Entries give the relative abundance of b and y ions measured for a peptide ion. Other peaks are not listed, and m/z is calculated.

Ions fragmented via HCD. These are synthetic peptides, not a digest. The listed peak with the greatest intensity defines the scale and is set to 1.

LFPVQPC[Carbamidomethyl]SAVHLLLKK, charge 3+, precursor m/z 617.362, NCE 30
* Masse 147.113 Int. 0.17 y1
* Masse 261.160 Int. 0.33 b2
* Masse 275.208 Int. 0.10 y2
* Masse 376.263 Int. 0.06 y6^2
* Masse 388.292 Int. 0.05 y3
* Masse 501.376 Int. 0.06 y4
* Masse 584.847 Int. 0.05 y10^2
* Masse 585.340 Int. 0.03 b5
* Masse 614.460 Int. 0.06 y5
* Masse 633.374 Int. 0.96 y11^2
* Masse 697.403 Int. 0.24 y12^2
* Masse 731.897 Int. 0.01 b13^2
* Masse 746.937 Int. 0.10 y13^2
* Masse 751.519 Int. 0.09 y6
* Masse 795.463 Int. 1.00 y14^2
* Masse 850.587 Int. 0.03 y7
* Masse 868.998 Int. 0.04 y15^2
* Masse 1008.656 Int. 0.05 y9
* Masse 1168.687 Int. 0.01 y10
* Masse 1265.740 Int. 0.46 y11

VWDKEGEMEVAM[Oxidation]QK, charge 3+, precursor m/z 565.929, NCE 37
* Masse 147.113 Int. 0.30 y1
* Masse 247.126 Int. 0.02 y4^2
* Masse 275.171 Int. 0.40 y2
* Masse 286.155 Int. 0.25 b2
* Masse 401.182 Int. 0.10 b3
* Masse 422.207 Int. 0.47 y3
* Masse 493.244 Int. 1.00 y4
* Masse 592.312 Int. 0.65 y5
* Masse 648.302 Int. 0.16 y11^2
* Masse 705.816 Int. 0.11 y12^2
* Masse 715.341 Int. 0.06 b6
* Masse 721.355 Int. 0.31 y6
* Masse 798.855 Int. 0.06 y13^2
* Masse 844.384 Int. 0.22 b7
* Masse 852.395 Int. 0.21 y7
* Masse 981.438 Int. 0.04 y8
* Masse 1038.459 Int. 0.26 y9
* Masse 1167.502 Int. 0.15 y10

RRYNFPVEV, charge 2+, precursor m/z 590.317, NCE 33
* Masse 118.086 Int. 0.02 y1
* Masse 247.129 Int. 0.02 y2
* Masse 369.196 Int. 0.03 b5^2
* Masse 417.722 Int. 0.07 b6^2
* Masse 443.250 Int. 0.02 y4
* Masse 467.256 Int. 0.07 b7^2
* Masse 476.273 Int. 0.01 b3
* Masse 531.778 Int. 0.13 b8^2
* Masse 590.318 Int. 1.00 y5

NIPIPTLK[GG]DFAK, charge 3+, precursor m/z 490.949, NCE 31
* Masse 147.113 Int. 0.04 y1
* Masse 183.113 Int. 0.12 y3^2
* Masse 218.150 Int. 0.02 y2
* Masse 228.134 Int. 0.15 b2
* Masse 365.218 Int. 0.05 y3
* Masse 480.245 Int. 0.06 y4
* Masse 517.287 Int. 1.00 y8^2
* Masse 573.830 Int. 0.05 y9^2
* Masse 622.356 Int. 0.07 y10^2
* Masse 722.383 Int. 0.07 y5
* Masse 835.467 Int. 0.09 y6
* Masse 936.515 Int. 0.07 y7
* Masse 1033.568 Int. 0.77 y8
* Masse 1146.652 Int. 0.01 y9

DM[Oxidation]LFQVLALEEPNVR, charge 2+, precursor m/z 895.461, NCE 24
* Masse 175.119 Int. 0.08 y1
* Masse 263.070 Int. 0.39 b2
* Masse 274.187 Int. 0.02 y2
* Masse 376.154 Int. 0.60 b3
* Masse 388.230 Int. 0.02 y3
* Masse 485.283 Int. 0.69 y4
* Masse 523.222 Int. 0.28 b4
* Masse 614.326 Int. 0.50 y5
* Masse 634.354 Int. 0.01 y11^2
* Masse 651.281 Int. 0.21 b5
* Masse 743.368 Int. 0.65 y6
* Masse 750.349 Int. 0.53 b6
* Masse 856.452 Int. 0.72 y7
* Masse 863.433 Int. 0.31 b7
* Masse 927.489 Int. 0.93 y8
* Masse 934.470 Int. 0.36 b8
* Masse 1040.573 Int. 1.00 y9
* Masse 1047.554 Int. 0.22 b9
* Masse 1139.642 Int. 0.41 y10
* Masse 1176.597 Int. 0.12 b10
* Masse 1267.700 Int. 0.48 y11
* Masse 1305.640 Int. 0.07 b11
* Masse 1414.769 Int. 0.20 y12
* Masse 1527.853 Int. 0.06 y13

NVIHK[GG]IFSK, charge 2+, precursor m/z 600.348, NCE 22
* Masse 147.113 Int. 0.22 y1
* Masse 214.119 Int. 0.54 b2
* Masse 234.145 Int. 0.27 y2
* Masse 327.203 Int. 0.27 b3
* Masse 381.213 Int. 0.23 y3
* Masse 437.251 Int. 0.20 y6^2
* Masse 464.262 Int. 0.17 b4
* Masse 493.793 Int. 1.00 y7^2
* Masse 494.297 Int. 0.42 y4
* Masse 543.327 Int. 0.26 y8^2
* Masse 706.399 Int. 0.11 b5
* Masse 736.435 Int. 0.34 y5
* Masse 819.484 Int. 0.25 b6
* Masse 873.494 Int. 0.94 y6
* Masse 966.552 Int. 0.29 b7
* Masse 986.578 Int. 0.63 y7
* Masse 1053.584 Int. 0.15 b8

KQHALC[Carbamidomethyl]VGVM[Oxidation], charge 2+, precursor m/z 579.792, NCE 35
* Masse 166.053 Int. 1.00 y1
* Masse 257.161 Int. 0.03 b2
* Masse 265.122 Int. 0.15 y2
* Masse 322.143 Int. 0.08 y3
* Masse 369.689 Int. 0.06 b6^2
* Masse 394.220 Int. 0.05 b3
* Masse 419.224 Int. 0.03 b7^2
* Masse 421.212 Int. 0.05 y4
* Masse 447.734 Int. 0.13 b8^2
* Masse 465.257 Int. 0.05 b4
* Masse 497.269 Int. 0.04 b9^2
* Masse 578.341 Int. 0.06 b5
* Masse 738.372 Int. 0.04 b6
* Masse 837.440 Int. 0.05 b7
* Masse 894.461 Int. 0.09 b8
* Masse 993.530 Int. 0.05 b9

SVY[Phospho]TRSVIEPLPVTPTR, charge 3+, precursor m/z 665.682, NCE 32
* Masse 175.119 Int. 0.02 y1
* Masse 187.108 Int. 0.04 b2
* Masse 335.698 Int. 0.31 y6^2
* Masse 373.219 Int. 0.06 y3
* Masse 387.663 Int. 0.02 b6^2
* Masse 392.240 Int. 0.01 y7^2
* Masse 430.137 Int. 0.02 b3
* Masse 437.197 Int. 0.05 b7^2
* Masse 440.766 Int. 0.02 y8^2
* Masse 474.267 Int. 0.15 y4
* Masse 493.739 Int. 0.05 b8^2
* Masse 558.260 Int. 0.08 b9^2
* Masse 573.336 Int. 0.08 y5
* Masse 606.787 Int. 0.14 b10^2
* Masse 663.329 Int. 0.02 b11^2
* Masse 670.388 Int. 1.00 y6
* Masse 687.286 Int. 0.02 b5
* Masse 774.318 Int. 0.02 b6
* Masse 783.472 Int. 0.07 y7
* Masse 873.387 Int. 0.12 b7
* Masse 880.525 Int. 0.24 y8
* Masse 904.969 Int. 0.13 y15^2
* Masse 986.471 Int. 0.12 b8
* Masse 1009.568 Int. 0.04 y9
* Masse 1115.513 Int. 0.36 b9
* Masse 1325.650 Int. 0.13 b11

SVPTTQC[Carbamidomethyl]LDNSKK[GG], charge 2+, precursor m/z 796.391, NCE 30
* Masse 187.108 Int. 0.03 b2
* Masse 261.156 Int. 0.09 y1
* Masse 389.251 Int. 0.04 y2
* Masse 476.283 Int. 0.04 y3
* Masse 590.326 Int. 0.06 y4
* Masse 604.290 Int. 0.03 y9^2
* Masse 654.814 Int. 0.03 y10^2
* Masse 703.341 Int. 1.00 y11^2
* Masse 705.353 Int. 0.08 y5
* Masse 818.437 Int. 0.06 y6
* Masse 978.467 Int. 0.12 y7
* Masse 1106.526 Int. 0.04 y8
* Masse 1207.574 Int. 0.09 y9
* Masse 1308.621 Int. 0.04 y10
* Masse 1405.674 Int. 0.07 y11

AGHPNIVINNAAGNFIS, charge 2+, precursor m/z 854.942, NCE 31
* Masse 110.071 Int. 0.15 Imm-H
* Masse 219.134 Int. 0.12 y2
* Masse 266.125 Int. 0.52 b3
* Masse 366.202 Int. 0.05 y3
* Masse 458.754 Int. 0.06 b9^2
* Masse 477.220 Int. 0.08 b5
* Masse 515.775 Int. 0.56 b10^2
* Masse 551.294 Int. 0.78 b11^2
* Masse 586.812 Int. 0.16 b12^2
* Masse 590.305 Int. 0.35 b6
* Masse 615.323 Int. 0.09 b13^2
* Masse 672.344 Int. 0.17 b14^2
* Masse 689.373 Int. 0.47 b7
* Masse 745.879 Int. 1.00 b15^2
* Masse 802.457 Int. 0.44 b8
* Masse 916.500 Int. 0.24 b9
* Masse 1030.543 Int. 0.19 b10
* Masse 1101.580 Int. 0.32 b11
* Masse 1172.617 Int. 0.27 b12
* Masse 1229.639 Int. 0.14 b13
* Masse 1343.682 Int. 0.18 b14

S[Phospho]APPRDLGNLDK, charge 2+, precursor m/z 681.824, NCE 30
* Masse 147.113 Int. 0.26 y1
* Masse 262.140 Int. 0.21 y2
* Masse 375.224 Int. 0.05 y3
* Masse 489.267 Int. 0.03 y4
* Masse 514.280 Int. 0.02 y9^2
* Masse 546.288 Int. 0.05 y5
* Masse 562.807 Int. 1.00 y10^2
* Masse 598.325 Int. 0.39 y11^2
* Masse 659.372 Int. 0.12 y6
* Masse 704.276 Int. 0.03 b6
* Masse 774.399 Int. 0.06 y7
* Masse 988.425 Int. 0.04 b9
* Masse 1027.553 Int. 0.15 y9
* Masse 1101.509 Int. 0.04 b10
* Masse 1124.606 Int. 0.04 y10